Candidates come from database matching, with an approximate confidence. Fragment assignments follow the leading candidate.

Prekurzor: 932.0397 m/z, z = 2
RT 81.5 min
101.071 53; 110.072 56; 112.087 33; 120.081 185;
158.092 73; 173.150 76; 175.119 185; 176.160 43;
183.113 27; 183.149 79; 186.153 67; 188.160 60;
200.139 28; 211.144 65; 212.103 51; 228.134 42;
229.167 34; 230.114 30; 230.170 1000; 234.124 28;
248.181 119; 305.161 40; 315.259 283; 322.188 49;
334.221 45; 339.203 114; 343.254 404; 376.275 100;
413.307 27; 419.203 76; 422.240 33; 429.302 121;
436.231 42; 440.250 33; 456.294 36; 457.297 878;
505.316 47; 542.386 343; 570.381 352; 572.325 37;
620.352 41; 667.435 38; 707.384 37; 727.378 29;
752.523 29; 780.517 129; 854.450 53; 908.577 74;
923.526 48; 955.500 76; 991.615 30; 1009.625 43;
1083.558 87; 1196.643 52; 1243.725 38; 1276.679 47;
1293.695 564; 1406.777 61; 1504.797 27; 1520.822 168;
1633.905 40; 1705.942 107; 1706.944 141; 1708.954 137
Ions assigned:
101.071: Q immonium
112.087: R-NH3 immonium
120.081: F immonium
158.092: y1-NH3
175.119: y1
183.149: int(LP-CO)
200.139: int(NL-CO)
211.144: int(LP)
212.103: int(QT-H2O)
228.134: int(NL)
230.114: int(QT)
230.170: cleaved tag
305.161: y2-NH3
315.259: a1
322.188: y2
339.203: int(PIQ)
343.254: b1
419.203: y3-NH3
429.302: a2
436.231: y3
440.250: int(PIQT)
457.297: b2
542.386: a3
570.381: b3
620.352: y5
667.435: b4
707.384: y6
752.523: a5
780.517: b5
854.450: y7
908.577: b6
923.526: prec-NH3²⁺
955.500: y8
991.615: b7-H2O
1009.625: b7
1083.558: y9
1196.643: y10
1243.725: b9
1276.679: y11-NH3
1293.695: y11
1406.777: y12
1520.822: y13
Candidate: [TMT6plex]-INLPIQTFSALNFR
Conf.: 99%
Alternatives: -
Modified residues: a TMT 6/10/11-plex tag on the N-terminus
Molecular formula: C84[13C]4H140N21[15N]O22
Theoretical neutral mass: 1862.0617 Da
Error: +1.7 ppm
Share of listed intensity explained: 82%
Bonds covered: 12 of 13
Measured neutral mass: 1862.065 Da
Order not fixed by the main ion series: A10-L11

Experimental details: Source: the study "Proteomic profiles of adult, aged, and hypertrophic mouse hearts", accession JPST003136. In terms of species, the sample is from Mus musculus. The protease used was trypsin. Measured on Q Exactive (HCD).